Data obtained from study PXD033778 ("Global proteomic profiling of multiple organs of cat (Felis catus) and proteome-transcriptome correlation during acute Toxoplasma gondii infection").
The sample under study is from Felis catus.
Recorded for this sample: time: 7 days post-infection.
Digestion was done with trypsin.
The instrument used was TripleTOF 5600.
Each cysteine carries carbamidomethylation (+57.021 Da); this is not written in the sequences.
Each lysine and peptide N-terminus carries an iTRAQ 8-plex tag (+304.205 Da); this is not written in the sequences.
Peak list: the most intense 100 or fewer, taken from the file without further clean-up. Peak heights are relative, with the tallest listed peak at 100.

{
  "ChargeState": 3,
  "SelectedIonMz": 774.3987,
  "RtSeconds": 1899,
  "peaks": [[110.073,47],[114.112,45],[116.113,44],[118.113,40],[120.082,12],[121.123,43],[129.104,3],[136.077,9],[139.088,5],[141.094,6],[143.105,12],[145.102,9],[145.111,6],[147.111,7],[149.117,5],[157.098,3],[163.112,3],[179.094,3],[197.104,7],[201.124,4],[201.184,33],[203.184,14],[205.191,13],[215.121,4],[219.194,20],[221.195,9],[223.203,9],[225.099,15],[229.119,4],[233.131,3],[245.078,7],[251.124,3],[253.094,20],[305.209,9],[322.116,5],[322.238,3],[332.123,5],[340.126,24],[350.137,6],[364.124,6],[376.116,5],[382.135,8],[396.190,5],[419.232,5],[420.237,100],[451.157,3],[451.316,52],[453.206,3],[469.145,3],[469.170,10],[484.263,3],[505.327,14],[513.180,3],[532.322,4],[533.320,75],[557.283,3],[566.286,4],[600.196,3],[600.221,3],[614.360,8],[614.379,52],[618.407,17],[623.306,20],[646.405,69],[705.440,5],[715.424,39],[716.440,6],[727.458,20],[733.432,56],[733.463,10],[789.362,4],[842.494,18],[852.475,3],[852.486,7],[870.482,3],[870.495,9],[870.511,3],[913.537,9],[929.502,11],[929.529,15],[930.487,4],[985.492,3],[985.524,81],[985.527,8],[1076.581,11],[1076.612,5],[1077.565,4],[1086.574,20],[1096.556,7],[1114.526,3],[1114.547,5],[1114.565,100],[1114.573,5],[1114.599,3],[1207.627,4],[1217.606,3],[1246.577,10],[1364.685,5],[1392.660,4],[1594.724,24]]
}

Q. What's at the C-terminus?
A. K, that is, lysine.

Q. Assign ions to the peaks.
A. 451.32 (y1), 614.38 (y2), 727.46 (y3), 842.49 (y4), 929.53 (y5), 1076.58 (y6), 1207.63 (y7), 420.24 (b1), 533.32 (b2), 646.41 (b3), 733.43 (b4), 870.50 (b5), 985.53 (b6), 1114.57 (b7), 623.31 (b8++), 1392.66 (b9), 1594.72 (b11), 715.42 (b4-H2O), 852.49 (b5-H2O), 484.26 (b6-H2O++), 1096.56 (b7-H2O), 505.33 (a2), 618.41 (a3), 705.44 (a4), 1086.57 (a7), 197.10 (int. SH-CO), 201.12 (int. IS), 225.10 (int. SH), 229.12 (int. DI), 245.08 (int. DE), 253.09 (int. HD), 340.13 (int. SHD), 364.12 (int. HDE-H2O), 376.12 (int. DEM), 382.14 (int. HDE), 453.21 (int. ISHD), 110.07 (Imm-H), 136.08 (Imm-Y), 305.21 (tag ion), 114.11 (reporter), 116.11 (reporter), 118.11 (reporter)

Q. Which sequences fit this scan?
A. DLISHDEMFSDIYK (0.99)

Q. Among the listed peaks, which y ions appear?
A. y1, y2, y3, y4, y5, y6 and y7.

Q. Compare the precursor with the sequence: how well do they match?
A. The error is -5.5 ppm, given a calculated m/z of 774.4030.

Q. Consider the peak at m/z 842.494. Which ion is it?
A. m/z 842.494 is assigned as y4, that is, the last 4 residues (DIYK), charge 1+.